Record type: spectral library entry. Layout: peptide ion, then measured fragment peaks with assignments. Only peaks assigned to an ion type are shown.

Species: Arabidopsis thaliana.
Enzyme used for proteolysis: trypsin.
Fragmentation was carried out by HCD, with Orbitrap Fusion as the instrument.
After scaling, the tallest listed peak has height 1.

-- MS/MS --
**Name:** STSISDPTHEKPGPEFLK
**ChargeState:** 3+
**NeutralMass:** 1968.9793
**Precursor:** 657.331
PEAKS
161.09|0.33 = a2+
171.08|0.20 = b2-H2O+
173.13|0.37 = SI-CO internal
189.09|0.34 = b2+
201.12|0.15 = SI internal
258.11|0.38 = b3-H2O+
260.20|0.11 = y2+
407.26|0.12 = y3+
591.32|0.21 = y10++
681.36|0.14 = y12-H2O++
747.88|0.18 = y13++
787.43|0.52 = y7+
791.40|1.00 = y14++
847.94|0.34 = y15++
891.46|0.93 = y16++
1044.57|0.11 = y9+
Posterior probability: 0.98

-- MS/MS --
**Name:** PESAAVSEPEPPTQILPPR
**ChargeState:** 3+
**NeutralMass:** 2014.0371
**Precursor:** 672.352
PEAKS
175.12|0.07 = y1+
199.11|0.12 = a2+
227.10|0.28 = b2+
314.13|0.12 = b3+
369.23|0.30 = y3+
424.22|0.10 = PPTQ internal
456.21|0.16 = b5+
461.28|0.06 = y8++
482.31|0.09 = y4+
500.81|0.08 = y9-H2O++
509.81|1.00 = y9++
555.28|0.17 = b6+
595.39|0.09 = y5+
723.45|0.06 = y6+
753.34|0.07 = b8-H2O+
771.35|0.11 = b8+
824.51|0.07 = y7+
921.55|0.18 = y8+
997.46|0.07 = b10+
1018.61|0.45 = y9+
Posterior probability: 0.99

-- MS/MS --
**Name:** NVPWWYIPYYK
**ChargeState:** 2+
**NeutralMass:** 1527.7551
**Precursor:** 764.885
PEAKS
129.10|0.05 = y1-H2O+
136.08|0.10 = imm Y
147.11|0.06 = y1+
159.09|0.11 = imm W
186.12|0.54 = a2+
214.12|0.10 = b2+
233.13|0.04 = PY-CO internal
256.14|0.35 = PW-CO internal
261.12|0.08 = PY internal
284.14|0.55 = PW internal
310.18|0.20 = y2+
350.15|0.05 = WY internal
424.19|0.09 = PYY internal
470.22|0.19 = PWW internal
473.24|0.05 = y3+
536.23|0.04 = WWY internal
570.29|1.00 = y4+
633.28|0.24 = PWWY internal
658.33|0.10 = y9++
683.37|0.14 = y5+
746.36|0.11 = PWWYI internal
846.44|0.25 = y6+
1032.52|0.47 = y7+
1218.59|0.13 = y8+
1315.65|0.14 = y9+
Posterior probability: 0.99

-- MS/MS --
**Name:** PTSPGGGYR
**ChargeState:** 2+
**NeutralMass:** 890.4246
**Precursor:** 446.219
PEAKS
171.11|0.49 = a2+
175.12|0.13 = y1+
181.10|0.53 = b2-H2O+
199.11|0.20 = b2+
242.11|0.04 = SPG internal
268.13|0.27 = b3-H2O+
269.12|0.06 = PGGG internal
286.14|0.06 = b3+
303.65|0.37 = y6++
321.15|0.05 = y2-NH3+
338.16|0.10 = y7-H2O++
347.17|0.05 = y7++
452.22|0.09 = y4+
509.25|0.28 = y5+
589.27|0.14 = y6-NH3+
606.30|1.00 = y6+
675.32|0.10 = y7-H2O+
693.33|0.81 = y7+
776.37|0.04 = y8-H2O+
794.38|0.51 = y8+
Posterior probability: 0.99

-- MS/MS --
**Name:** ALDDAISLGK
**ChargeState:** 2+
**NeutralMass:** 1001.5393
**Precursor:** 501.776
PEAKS
86.10|0.68 = imm L/I
147.11|0.07 = y1+
157.13|1.00 = a2+
171.11|0.04 = LG internal
185.13|0.23 = b2+
186.13|0.04 = y2-H2O+
201.12|0.06 = IS internal
204.13|0.20 = y2+
229.12|0.07 = LD internal
300.16|0.08 = b3+
302.10|0.12 = DDA internal
317.22|0.10 = y3+
344.15|0.03 = LDD internal
387.19|0.04 = a4+
404.25|0.29 = y4+
415.18|0.05 = b4+
517.33|0.12 = y5+
588.37|0.14 = y6+
703.40|0.19 = y7+
818.43|0.72 = y8+
931.51|0.05 = y9+
Posterior probability: 0.99

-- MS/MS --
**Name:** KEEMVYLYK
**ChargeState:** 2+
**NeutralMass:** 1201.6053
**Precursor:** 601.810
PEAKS
129.10|0.79 = y1-H2O+
130.09|0.23 = y1-NH3+
136.08|0.47 = imm Y
147.11|0.35 = y1+
240.13|0.20 = b2-H2O+
241.12|0.10 = b2-NH3+
310.18|0.50 = y2+
423.26|0.17 = y3+
489.20|0.12 = EEMV internal
586.33|0.28 = y4+
592.81|1.00 = p-H2O++
593.30|0.37 = p-NH3++
617.29|0.13 = b5+
763.33|0.10 = b6-NH3+
780.36|0.24 = b6+
816.43|0.16 = y6+
893.45|0.29 = b7+
945.48|0.36 = y7+
1074.53|0.57 = y8+
Posterior probability: 0.99